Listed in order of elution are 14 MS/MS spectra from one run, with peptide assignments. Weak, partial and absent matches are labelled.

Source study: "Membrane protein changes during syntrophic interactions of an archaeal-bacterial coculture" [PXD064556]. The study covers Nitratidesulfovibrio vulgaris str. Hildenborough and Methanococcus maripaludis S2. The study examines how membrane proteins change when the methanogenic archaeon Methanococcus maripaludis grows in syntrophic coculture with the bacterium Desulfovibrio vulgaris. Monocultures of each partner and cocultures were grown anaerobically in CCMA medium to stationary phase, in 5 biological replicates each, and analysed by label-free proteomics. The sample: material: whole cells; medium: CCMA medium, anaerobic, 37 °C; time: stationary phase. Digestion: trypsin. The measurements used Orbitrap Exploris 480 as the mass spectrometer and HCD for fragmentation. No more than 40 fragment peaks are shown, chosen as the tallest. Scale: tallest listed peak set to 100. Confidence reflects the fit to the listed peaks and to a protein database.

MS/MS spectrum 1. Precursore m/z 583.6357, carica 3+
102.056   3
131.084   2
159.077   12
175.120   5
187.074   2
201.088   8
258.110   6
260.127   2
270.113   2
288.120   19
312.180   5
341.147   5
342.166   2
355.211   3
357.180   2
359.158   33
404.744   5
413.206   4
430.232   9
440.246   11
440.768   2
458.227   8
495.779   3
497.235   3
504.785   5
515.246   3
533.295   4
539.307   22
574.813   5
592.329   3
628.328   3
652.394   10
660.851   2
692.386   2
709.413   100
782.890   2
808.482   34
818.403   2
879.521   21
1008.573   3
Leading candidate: IAEDHPRQPVNPYGR
Confidence: good
Molecular formula: C76H117N25O23; Calculated monoisotopic mass: 1747.8754 Da; Precursor error: +5.6 ppm; Source protein: UDP-glucose 4-epimerase (galE, Q72CC3); Taxon: Nitratidesulfovibrio vulgaris; Order not fixed by the main ion series: E3-D4, P6-G14
Labelled peaks: 102.056 imm E, 175.120 y1, 592.329 y10++, 660.851 y11++, 782.890 y13++, 818.403 y14++
Probable second peptide in the scan: TGEAVGIVQHR (2+, m/z 583.82): 159.077 b2, 288.120 b3, 312.180 y2, 359.158 b4, 458.227 b5, 515.246 b6, 539.307 y4, 652.394 y5, 709.413 y6, 808.482 y7, 879.521 y8

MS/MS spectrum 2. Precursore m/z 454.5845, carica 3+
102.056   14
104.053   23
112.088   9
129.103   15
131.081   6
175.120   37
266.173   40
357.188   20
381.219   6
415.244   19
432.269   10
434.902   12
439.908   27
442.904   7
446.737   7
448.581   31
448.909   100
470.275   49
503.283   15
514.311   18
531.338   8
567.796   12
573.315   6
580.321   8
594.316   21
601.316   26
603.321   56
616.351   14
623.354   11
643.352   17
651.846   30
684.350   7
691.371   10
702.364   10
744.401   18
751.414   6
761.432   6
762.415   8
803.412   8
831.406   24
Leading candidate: RAEIMTEVTRR
Confidence: firm
Molecular formula: C55H100N20O18S; Calculated monoisotopic mass: 1360.7245 Da; Precursor error: +5.2 ppm; Source protein: Protein HflC (DVU_0683, Q72E95); Taxon: Nitratidesulfovibrio vulgaris; Order not fixed by the main ion series: A2-E3, T9-R10
Labelled peaks: 102.056 imm E, 104.053 imm M, 112.088 imm R-NH3, 175.120 y1, 266.173 y4++, 357.188 b3, 381.219 y6++, 415.244 y3-NH3, 432.269 y3, 446.737 y7++, 448.581 p-H2O+++, 448.909 p-NH3+++, 470.275 b4, 503.283 y8++, 514.311 y4-NH3, 531.338 y4, 594.316 b10++, 601.316 b5, 603.321 y10++, 643.352 y5-NH3, 684.350 b6-H2O, 702.364 b6, 744.401 y6-NH3, 761.432 y6, 803.412 a7, 831.406 b7

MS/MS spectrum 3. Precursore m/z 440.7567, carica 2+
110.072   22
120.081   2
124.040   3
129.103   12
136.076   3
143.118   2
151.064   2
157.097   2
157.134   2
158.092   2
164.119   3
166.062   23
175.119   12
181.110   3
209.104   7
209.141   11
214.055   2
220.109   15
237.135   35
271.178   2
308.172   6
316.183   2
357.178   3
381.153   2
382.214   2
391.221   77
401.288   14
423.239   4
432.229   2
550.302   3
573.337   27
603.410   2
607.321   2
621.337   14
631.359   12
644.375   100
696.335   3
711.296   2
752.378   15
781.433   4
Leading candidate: VHAGDLIR
Confidence: firm
Molecular formula: C38H65N13O11; Calculated monoisotopic mass: 879.4926 Da; Precursor error: +7.0 ppm; Source protein: Ribosomal RNA small subunit methyltransferase E (DVU_1685, Q72BF1); Taxon: Nitratidesulfovibrio vulgaris; Order not fixed by the main ion series: G4-D5
Labelled peaks: 110.072 imm H, 158.092 y1-NH3, 175.119 y1, 181.110 internal-HA-CO, 209.104 internal-HA, 209.141 a2, 237.135 b2, 271.178 y2-NH3, 308.172 b3, 357.178 internal-AGDL, 381.153 internal-HAGD, 382.214 y7-H2O++, 391.221 y7++, 401.288 y3, 573.337 y5, 644.375 y6, 781.433 y7

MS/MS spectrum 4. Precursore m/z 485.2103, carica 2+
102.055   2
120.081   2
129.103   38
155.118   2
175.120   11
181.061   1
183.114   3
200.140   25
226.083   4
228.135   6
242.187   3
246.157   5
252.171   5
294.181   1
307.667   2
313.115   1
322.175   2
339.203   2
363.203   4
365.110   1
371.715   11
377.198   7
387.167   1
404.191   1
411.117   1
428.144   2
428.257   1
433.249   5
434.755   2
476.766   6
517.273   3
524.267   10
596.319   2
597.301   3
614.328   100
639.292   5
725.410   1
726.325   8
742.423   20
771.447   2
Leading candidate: ENSDFMAR
Confidence: firm
Molecular formula: C39H60N12O15S; Calculated monoisotopic mass: 968.4022 Da; Precursor error: +4.0 ppm; Source protein: Alanine--tRNA ligase (alaS, P61700); Taxon: Nitratidesulfovibrio vulgaris; Order not fixed by the main ion series: E1-N2
Labelled peaks: 102.055 a1, 120.081 imm F, 175.120 y1, 226.083 b2-H2O, 246.157 y2, 313.115 b3-H2O, 377.198 y3, 428.144 b4-H2O, 524.267 y4, 639.292 y5, 726.325 y6

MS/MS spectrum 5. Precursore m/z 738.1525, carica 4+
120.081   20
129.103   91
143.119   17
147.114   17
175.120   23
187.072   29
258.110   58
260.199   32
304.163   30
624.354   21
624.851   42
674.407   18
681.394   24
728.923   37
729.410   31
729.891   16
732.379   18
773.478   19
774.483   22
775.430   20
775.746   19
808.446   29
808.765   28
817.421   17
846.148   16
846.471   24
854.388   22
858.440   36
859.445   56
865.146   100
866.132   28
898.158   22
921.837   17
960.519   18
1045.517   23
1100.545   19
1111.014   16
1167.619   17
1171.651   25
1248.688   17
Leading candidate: ADAVGLVTEHKHLEEKGKELNIYDLK
Confidence: good
Molecular formula: C131H213N35O42; Calculated monoisotopic mass: 2948.5607 Da; Precursor error: +6.8 ppm; Source protein: FeMo cofactor biosynthesis protein NifB (MMP0658, Q6LZH0); Taxon: Methanococcus maripaludis; Order not fixed by the main ion series: A1-D2, G5-L6, V7-H12, L13-D24
Labelled peaks: 129.103 y1-H2O, 147.114 y1, 187.072 b2, 258.110 b3, 260.199 y2, 808.446 y20+++, 846.471 y14++, 865.146 y22+++, 898.158 y23+++, 921.837 y24+++

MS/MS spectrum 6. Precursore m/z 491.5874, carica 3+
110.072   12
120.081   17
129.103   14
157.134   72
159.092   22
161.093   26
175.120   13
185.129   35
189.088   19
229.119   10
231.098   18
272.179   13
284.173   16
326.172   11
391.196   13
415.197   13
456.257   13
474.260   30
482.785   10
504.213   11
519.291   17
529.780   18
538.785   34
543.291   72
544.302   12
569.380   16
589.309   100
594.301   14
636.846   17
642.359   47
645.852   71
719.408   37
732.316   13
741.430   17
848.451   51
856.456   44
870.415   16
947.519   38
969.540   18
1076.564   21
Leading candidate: TSEWIDVVSTAHK
Confidence: firm
Molecular formula: C65H101N17O22; Calculated monoisotopic mass: 1471.7307 Da; Precursor error: +6.6 ppm; Source protein: 5-amino-6-(D-ribitylamino)uracil--L-tyrosine 4-hydroxyphenyl transferase 1 (cofH1, Q6M161); Taxon: Methanococcus maripaludis; Order not fixed by the main ion series: T1-S2, E3-W4, T10-A11, H12-K13
Labelled peaks: 110.072 imm H, 129.103 y1-H2O, 159.092 imm W, 161.093 a2, 189.088 b2, 284.173 y2, 415.197 internal-WID, 456.257 y4, 504.213 b4, 543.291 y5, 642.359 y6, 732.316 b6, 741.430 y7, 856.456 y8, 969.540 y9
Probable second peptide in the scan: ALLTEVESLKSER (3+, m/z 492.28): 175.120 y1, 185.129 b2, 391.196 y3, 519.291 y4, 719.408 y6, 848.451 y7, 947.519 y8, 1076.564 y9

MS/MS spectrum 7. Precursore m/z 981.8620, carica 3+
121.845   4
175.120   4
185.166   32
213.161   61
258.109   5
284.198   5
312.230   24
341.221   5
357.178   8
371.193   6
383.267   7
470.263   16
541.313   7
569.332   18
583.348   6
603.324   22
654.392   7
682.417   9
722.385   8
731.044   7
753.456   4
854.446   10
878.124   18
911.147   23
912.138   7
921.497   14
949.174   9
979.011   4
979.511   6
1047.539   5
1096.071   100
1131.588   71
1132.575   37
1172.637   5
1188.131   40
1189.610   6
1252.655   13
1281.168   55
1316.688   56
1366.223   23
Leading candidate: VLVAGEIAPHDIVADRDLLVEDQQATR
Confidence: firm
Molecular formula: C127H211N37O43; Calculated monoisotopic mass: 2942.5461 Da; Precursor error: +6.1 ppm; Source protein: HDIG domain protein (DVU_1882, Q72AV8); Taxon: Nitratidesulfovibrio vulgaris; Order not fixed by the main ion series: V1-L2, I12-D15, R16-D17, L18-D22, Q23-T26
Labelled peaks: 175.120 y1, 185.166 a2, 213.161 b2, 258.109 internal-AGE, 284.198 internal-LVA, 312.230 b3, 341.221 internal-LVAG, 357.178 internal-VAGE, 371.193 internal-AGEI, 383.267 b4, 569.332 b6, 603.324 y5, 682.417 b7, 722.385 y12++, 753.456 b8, 878.124 y24+++, 911.147 y25+++, 921.497 y16++, 979.011 y17++, 979.511 y17++ iso1, 1047.539 y18++, 1096.071 y19++, 1131.588 y20++, 1172.637 y10, 1188.131 y21++, 1252.655 y22++, 1281.168 y23++, 1316.688 y24++, 1366.223 y25++

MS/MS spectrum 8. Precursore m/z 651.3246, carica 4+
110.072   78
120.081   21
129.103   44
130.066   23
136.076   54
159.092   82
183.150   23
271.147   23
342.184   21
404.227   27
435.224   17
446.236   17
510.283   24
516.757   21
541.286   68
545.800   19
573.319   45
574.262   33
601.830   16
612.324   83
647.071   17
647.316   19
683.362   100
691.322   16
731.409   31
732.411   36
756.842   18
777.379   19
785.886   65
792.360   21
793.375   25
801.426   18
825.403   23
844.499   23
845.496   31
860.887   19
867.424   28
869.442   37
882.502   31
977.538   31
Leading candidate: KPLDLDTVHAMYADYWAAHQTR
Confidence: firm
Molecular formula: C117H172N32O34S; Calculated monoisotopic mass: 2601.2434 Da; Precursor error: +9.9 ppm; Source protein: N-acetyl-gamma-glutamyl-phosphate reductase (argC, Q72ES7); Taxon: Nitratidesulfovibrio vulgaris; Order not fixed by the main ion series: K1-V8, Y12-D14, Q20-R22
Labelled peaks: 110.072 imm H, 136.076 imm Y, 159.092 imm W, 271.147 y4++, 342.184 y6++, 404.227 y3, 435.224 y7++, 510.283 b9++, 516.757 y8++, 541.286 y4, 545.800 b10++, 612.324 y5, 647.071 p-NH3++++, 647.316 p-NH3++++ iso1, 683.362 y6, 691.322 y11++, 756.842 y12++, 777.379 b14-NH3++, 785.886 b14++, 792.360 y13++, 860.887 y14++, 867.424 b15++, 869.442 y7, 882.502 b8

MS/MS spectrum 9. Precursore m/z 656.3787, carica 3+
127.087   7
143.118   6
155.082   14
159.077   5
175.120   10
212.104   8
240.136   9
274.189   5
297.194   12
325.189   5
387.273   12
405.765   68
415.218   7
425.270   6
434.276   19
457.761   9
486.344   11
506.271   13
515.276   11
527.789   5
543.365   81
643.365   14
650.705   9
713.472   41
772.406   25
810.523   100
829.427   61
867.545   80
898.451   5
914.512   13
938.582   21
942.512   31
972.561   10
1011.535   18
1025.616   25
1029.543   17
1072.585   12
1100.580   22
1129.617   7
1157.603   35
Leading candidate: LREMLEGLSAGPGLGVIVR
Confidence: firm
Molecular formula: C86H151N25O25S; Calculated monoisotopic mass: 1966.1034 Da; Precursor error: +5.5 ppm; Source protein: Ribonuclease G (DVU_3055, Q726Q1); Taxon: Nitratidesulfovibrio vulgaris; Order not fixed by the main ion series: L1-L5, G13-L14
Labelled peaks: 127.087 b2-NH3++, 155.082 internal-GP, 159.077 internal-SA, 175.120 y1, 212.104 internal-GPG, 274.189 y2, 325.189 internal-GPGL, 387.273 y3, 405.765 y8++, 415.218 b7++, 434.276 y9++, 486.344 y4, 506.271 b9-H2O++, 515.276 b9++, 543.365 y5, 643.365 b5, 650.705 p-NH3+++, 713.472 y7, 772.406 b6, 810.523 y8, 829.427 b7, 867.545 y9, 914.512 a8, 938.582 y10, 942.512 b8, 1011.535 b9-H2O, 1025.616 y11, 1029.543 b9, 1072.585 a10, 1100.580 b10, 1157.603 b11

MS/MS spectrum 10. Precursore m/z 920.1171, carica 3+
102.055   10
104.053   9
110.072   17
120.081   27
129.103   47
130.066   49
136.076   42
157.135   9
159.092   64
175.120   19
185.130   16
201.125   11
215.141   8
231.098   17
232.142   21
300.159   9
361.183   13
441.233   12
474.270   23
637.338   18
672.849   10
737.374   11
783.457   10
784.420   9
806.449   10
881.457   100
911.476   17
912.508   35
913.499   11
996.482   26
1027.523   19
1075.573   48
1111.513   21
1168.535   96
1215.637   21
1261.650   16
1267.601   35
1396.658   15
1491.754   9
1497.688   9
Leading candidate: LAEKLDLEYWTEVGDDPFYLEGR
Confidence: firm
Molecular formula: C127H184N28O41; Calculated monoisotopic mass: 2757.3174 Da; Precursor error: +4.4 ppm; Source protein: Type-2 serine--tRNA ligase (serS, O30520); Taxon: Methanococcus maripaludis; Order not fixed by the main ion series: L1-A2, E3-L7, P17-F18
Labelled peaks: 102.055 imm E, 120.081 imm F, 136.076 imm Y, 157.135 a2, 159.092 imm W, 175.120 y1, 185.130 b2, 231.098 internal-TE, 232.142 y2, 300.159 internal-LEG, 361.183 y3, 441.233 y7++, 474.270 y4, 637.338 y5, 672.849 b11-H2O++, 737.374 b12-H2O++, 783.457 b7, 881.457 y7, 912.508 b8, 996.482 y8, 1075.573 b9, 1111.513 y9, 1168.535 y10, 1261.650 b10, 1267.601 y11, 1396.658 y12, 1491.754 b12, 1497.688 y13

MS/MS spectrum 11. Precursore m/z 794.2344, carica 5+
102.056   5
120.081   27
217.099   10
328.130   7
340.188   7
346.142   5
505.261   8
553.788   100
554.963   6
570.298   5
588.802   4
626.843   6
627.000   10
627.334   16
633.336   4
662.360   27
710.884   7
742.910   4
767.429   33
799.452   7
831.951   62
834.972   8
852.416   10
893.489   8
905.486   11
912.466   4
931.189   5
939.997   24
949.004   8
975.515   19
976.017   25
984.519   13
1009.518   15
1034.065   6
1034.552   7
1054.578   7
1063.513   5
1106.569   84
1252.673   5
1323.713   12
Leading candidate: EHLETIEPNLLELEKAPDNLALLNEIFRPMHSLK
Confidence: tentative
Labelled peaks: 102.056 a1, 120.081 imm F, 588.802 b10++, 742.910 y12++, 799.452 y13++, 834.972 y14++, 852.416 b7, 893.489 y23+++, 931.189 y24+++, 1054.578 y18++, 1063.513 b9

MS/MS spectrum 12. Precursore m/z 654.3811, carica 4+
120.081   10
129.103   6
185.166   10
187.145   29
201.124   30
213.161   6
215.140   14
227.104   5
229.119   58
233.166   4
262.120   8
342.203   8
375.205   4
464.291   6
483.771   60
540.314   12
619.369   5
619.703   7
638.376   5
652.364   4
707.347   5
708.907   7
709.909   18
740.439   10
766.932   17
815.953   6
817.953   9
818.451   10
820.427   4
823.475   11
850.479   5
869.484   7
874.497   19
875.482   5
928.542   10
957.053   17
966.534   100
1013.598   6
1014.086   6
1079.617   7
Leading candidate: TLFNLLGPLLNPARPTHMLLGVAR
Confidence: good
Molecular formula: C120H200N34O29S; Calculated monoisotopic mass: 2613.4941 Da; Precursor error: +0.4 ppm; Source protein: Anthranilate phosphoribosyltransferase (trpD, Q72EV1); Taxon: Nitratidesulfovibrio vulgaris; Order not fixed by the main ion series: T1-L2, F3-L5, P8-L9, P12-H17, M18-R24
Labelled peaks: 120.081 imm F, 187.145 a2, 215.140 b2, 375.205 internal-LFN, 619.369 y17+++, 619.703 y17+++ iso1, 638.376 y18+++, 709.909 y13++, 766.932 y14++, 823.475 y15++, 928.542 b17++, 957.053 y18++, 1013.598 y19++
Probable second peptide in the scan: DLLPEYLGFLK (2+, m/z 654.37): 229.119 b2, 342.203 b3, 464.291 y4, 740.439 y6, 869.484 y7, 966.534 y8, 1079.617 y9

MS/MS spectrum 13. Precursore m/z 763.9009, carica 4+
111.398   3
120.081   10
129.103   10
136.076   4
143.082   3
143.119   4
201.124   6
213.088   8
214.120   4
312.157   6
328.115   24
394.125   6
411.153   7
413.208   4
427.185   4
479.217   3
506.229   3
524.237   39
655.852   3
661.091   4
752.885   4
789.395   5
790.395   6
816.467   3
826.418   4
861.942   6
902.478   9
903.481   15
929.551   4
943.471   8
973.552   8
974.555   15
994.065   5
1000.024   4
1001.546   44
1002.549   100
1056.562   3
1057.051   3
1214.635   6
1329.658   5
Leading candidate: GIGPETADSILLYAFGHPSFVVDAYTRR
Confidence: good
Molecular formula: C140H210N36O41; Calculated monoisotopic mass: 3051.5454 Da; Precursor error: +9.5 ppm; Source protein: DNA repair protein, HhH-GPD family (DVU_2338, Q729L2); Taxon: Nitratidesulfovibrio vulgaris; Order not fixed by the main ion series: G1-I10, G16-H17, P18-R28
Labelled peaks: 120.081 imm F, 136.076 imm Y, 143.119 a2, 655.852 y11++, 752.885 y13++, 826.418 y14++, 861.942 y15++, 943.471 y16++, 1000.024 y17++, 1056.562 y18++

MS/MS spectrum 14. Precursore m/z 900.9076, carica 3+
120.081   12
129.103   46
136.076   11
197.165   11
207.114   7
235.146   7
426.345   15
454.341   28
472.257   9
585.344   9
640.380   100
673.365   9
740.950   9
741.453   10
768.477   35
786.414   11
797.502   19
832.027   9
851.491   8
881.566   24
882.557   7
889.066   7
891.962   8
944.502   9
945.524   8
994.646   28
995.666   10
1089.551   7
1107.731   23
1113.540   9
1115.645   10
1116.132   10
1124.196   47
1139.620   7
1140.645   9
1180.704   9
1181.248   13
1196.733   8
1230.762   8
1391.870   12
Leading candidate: KIVLPFNLISAIGNIILIKPPITGR
Confidence: good
Molecular formula: C129H222N32O30; Calculated monoisotopic mass: 2699.6830 Da; Precursor error: +6.7 ppm; Source protein: Conserved hypothetical archaeal protein (MMP0736, Q6LZ93); Taxon: Methanococcus maripaludis; Order not fixed by the main ion series: K1-V3, P5-I9, S10-A11, G13-N14, P20-R25
Labelled peaks: 120.081 imm F, 426.345 a4, 454.341 b4, 472.257 internal-LPFN, 585.344 internal-PFNLI, 640.380 y6, 740.950 b14++, 741.453 b14++ iso1, 768.477 y7, 797.502 b15++, 832.027 y16++, 881.566 y8, 994.646 y9, 1107.731 y10, 1124.196 y21++, 1180.704 y22++, 1196.733 b11, 1391.870 y13